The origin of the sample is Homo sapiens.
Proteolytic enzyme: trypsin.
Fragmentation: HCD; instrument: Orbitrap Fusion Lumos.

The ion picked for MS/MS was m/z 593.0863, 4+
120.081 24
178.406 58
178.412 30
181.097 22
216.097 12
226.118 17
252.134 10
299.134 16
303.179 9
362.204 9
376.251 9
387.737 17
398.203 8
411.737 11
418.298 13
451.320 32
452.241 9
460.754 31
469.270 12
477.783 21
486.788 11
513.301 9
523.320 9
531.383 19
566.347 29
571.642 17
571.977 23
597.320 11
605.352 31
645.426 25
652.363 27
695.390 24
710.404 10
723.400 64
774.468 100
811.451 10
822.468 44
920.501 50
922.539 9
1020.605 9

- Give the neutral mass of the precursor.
  2368.316 Da; that is (m/z − 1.00728) times 4.

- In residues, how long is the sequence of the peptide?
  Residues: 16.

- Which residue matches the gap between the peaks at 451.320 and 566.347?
  The gap comes to 115.027. The residue that fits is aspartate (D), residue mass 115.027.

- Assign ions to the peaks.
  120.081: imm. F
376.251: b_1
451.320: y_1
452.241: y_5-17^2+
460.754: y_5^2+
523.320: b_2
566.347: y_2
652.363: b_3
695.390: y_3
723.400: b_4
822.468: b_5
920.501: y_5
1020.605: b_7

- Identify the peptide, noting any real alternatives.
  (+304.21)-AFEAVVVTNTIPQEDK(+304.21)
ID confidence: 99%

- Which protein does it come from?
  Ribose-phosphate pyrophosphokinase 2 (PRPS2, P11908), residues 265 to 280.

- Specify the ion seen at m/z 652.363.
  The ion b_3 gives the peak at m/z 652.363; it corresponds to the first 3 residues (AFE), charge 1+.